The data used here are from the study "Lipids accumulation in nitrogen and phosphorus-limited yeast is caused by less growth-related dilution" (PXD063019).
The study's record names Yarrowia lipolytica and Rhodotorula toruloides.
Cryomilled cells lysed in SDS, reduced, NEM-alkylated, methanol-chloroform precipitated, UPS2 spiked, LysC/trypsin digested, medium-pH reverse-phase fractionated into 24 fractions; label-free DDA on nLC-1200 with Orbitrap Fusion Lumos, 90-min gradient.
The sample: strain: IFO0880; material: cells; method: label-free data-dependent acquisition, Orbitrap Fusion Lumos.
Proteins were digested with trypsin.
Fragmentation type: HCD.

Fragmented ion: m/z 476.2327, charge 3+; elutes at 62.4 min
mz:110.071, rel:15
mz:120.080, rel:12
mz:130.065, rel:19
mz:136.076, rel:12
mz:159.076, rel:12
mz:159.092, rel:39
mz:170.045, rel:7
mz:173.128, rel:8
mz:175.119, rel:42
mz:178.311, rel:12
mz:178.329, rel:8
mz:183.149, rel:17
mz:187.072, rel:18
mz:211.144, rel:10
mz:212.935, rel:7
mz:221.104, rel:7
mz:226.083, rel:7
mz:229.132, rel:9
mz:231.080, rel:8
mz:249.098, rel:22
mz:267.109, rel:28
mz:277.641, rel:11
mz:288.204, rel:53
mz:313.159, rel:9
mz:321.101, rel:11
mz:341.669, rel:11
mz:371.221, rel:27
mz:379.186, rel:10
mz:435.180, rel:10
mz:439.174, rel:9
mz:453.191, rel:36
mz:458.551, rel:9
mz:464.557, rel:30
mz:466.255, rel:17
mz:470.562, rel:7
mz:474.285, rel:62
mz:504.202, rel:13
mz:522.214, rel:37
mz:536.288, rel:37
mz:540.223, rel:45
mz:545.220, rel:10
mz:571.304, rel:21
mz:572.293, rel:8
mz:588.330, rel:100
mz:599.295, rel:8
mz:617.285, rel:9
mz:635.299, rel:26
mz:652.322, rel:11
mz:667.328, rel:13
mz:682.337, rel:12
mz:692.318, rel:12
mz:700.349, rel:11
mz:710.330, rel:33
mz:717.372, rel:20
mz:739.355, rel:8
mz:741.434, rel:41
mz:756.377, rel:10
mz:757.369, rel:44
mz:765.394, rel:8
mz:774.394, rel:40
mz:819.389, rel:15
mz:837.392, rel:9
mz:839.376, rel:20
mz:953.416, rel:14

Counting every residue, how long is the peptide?
Its length is 11 residues.

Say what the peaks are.
175.119 = y1; 288.204 = y2; 474.285 = y3; 588.330 = y4; 717.372 = y5; 774.394 = y6; 267.109 = b2; 453.191 = b3; 540.223 = b4; 710.330 = b6; 839.376 = b7; 953.416 = b8; 229.132 = y3-17(2+); 571.304 = y4-17; 700.349 = y5-17; 756.377 = y6-18; 757.369 = y6-17; 379.186 = y6-17(2+); 249.098 = b2-18; 435.180 = b3-18; 522.214 = b4-18; 635.299 = b5-18; 692.318 = b6-18; 682.337 = a6; 470.562 = prec-17(3+); 159.076 = int(GE-28); 187.072 = int(GE); 110.071 = imm(H); 159.092 = imm(W)

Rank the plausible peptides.
EHWSLGENWIR (confidence 99%)

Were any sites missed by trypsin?
No, none.